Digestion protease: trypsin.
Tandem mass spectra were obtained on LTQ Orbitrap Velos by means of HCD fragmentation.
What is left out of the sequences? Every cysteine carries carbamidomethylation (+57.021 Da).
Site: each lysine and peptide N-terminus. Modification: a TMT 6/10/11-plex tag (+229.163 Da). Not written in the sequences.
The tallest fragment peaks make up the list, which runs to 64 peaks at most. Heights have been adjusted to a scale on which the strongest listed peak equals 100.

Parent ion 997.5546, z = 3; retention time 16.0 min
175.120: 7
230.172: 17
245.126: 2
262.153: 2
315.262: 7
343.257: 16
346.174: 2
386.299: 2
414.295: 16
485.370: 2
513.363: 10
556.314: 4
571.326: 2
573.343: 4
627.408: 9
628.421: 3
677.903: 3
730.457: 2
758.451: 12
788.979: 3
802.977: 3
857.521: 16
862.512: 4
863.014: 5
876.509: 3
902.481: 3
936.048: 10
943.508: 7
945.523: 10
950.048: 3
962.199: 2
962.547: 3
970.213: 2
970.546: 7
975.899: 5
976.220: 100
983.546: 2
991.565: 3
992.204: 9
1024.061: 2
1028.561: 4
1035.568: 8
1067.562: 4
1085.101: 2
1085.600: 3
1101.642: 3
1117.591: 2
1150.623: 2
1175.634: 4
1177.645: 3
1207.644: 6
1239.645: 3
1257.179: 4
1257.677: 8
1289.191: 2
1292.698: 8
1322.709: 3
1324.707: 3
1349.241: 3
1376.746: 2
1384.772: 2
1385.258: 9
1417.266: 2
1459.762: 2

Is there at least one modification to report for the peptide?
The answer is yes: oxidation on M15.

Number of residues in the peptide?
Peptide length = 24 residues.

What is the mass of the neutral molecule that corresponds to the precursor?
Result 2989.642 Da; calc: (m/z − 1.00728) × 3.

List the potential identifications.
LAVNMVPFPRLHFFM[Oxidation]PGFAPLTSR (prob. 98%)

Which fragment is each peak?
y1 +R	175.120
y2 +S	262.153
y5 +PLT	573.343
y9	945.523
y18 2+	1067.562
y21 2+ +NMV	1239.645
y23 2+ +AV	1324.707
b1 +L	343.257
b2 +A	414.295
b3 +V	513.363
b4 +N	627.408
b5 +M	758.451
b6 +V	857.521
b8 +PF	1101.642
b10 2+ +PR	677.903
b12 2+ +LH	802.977
b13 2+ +F	876.509
b14 2+ +F	950.048
y2-NH3	245.126
y3-NH3	346.174
y5-NH3	556.314
y10-CH4SO	1028.561
y11-CH4SO	1175.634
y12-CH4SO	1322.709
y13-CH4SO	1459.762
y18-CH4SO 2+	1035.568
y21-CH4SO 2+	1207.644
y23-CH4SO 2+	1292.698
a1	315.262
a2	386.299
a3	485.370
a5	730.457
precursor-CH4SO 3+	976.220
tag ion	230.172

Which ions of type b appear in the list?
b1, b2, b3, b4, b5, b6, b8, b10, b12, b13 and b14.